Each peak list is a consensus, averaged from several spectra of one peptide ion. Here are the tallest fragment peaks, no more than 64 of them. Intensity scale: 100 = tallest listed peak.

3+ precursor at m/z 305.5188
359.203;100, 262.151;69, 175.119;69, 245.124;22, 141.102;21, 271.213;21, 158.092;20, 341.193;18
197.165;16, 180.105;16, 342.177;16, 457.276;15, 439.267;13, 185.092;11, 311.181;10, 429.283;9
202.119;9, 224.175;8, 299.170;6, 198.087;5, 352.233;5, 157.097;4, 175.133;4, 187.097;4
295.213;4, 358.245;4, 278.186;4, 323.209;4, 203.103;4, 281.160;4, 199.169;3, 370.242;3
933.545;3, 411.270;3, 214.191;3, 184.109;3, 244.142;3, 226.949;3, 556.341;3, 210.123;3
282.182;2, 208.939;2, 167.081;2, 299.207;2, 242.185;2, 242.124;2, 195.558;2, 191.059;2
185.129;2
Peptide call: KLASGVPSR
Assignment confidence: 99%
Calculated mass: 913.5345 Da | Matched intensity: 73% | Backbone bonds with an ion: 5 of 8 | Stretches of unproven order: K1-L2, A3-G5
Peak annotations: y1 = 175.119, y2 = 262.151, y3 = 359.203, y3(2+) = 180.105, b2 = 242.185, b5 = 457.276, b6 = 556.341, y1-NH3 = 158.092, y2-H2O = 244.142, y2-NH3 = 245.124, y3-H2O = 341.193, y3-NH3 = 342.177, b2-H2O = 224.175, b3-H2O = 295.213, b5-H2O = 439.267, a2 = 214.191, a5 = 429.283, internal-GV = 157.097, internal-PS-H2O = 167.081, internal-PS = 185.092, internal-LA = 185.129

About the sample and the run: Precursor fragmentation: HCD.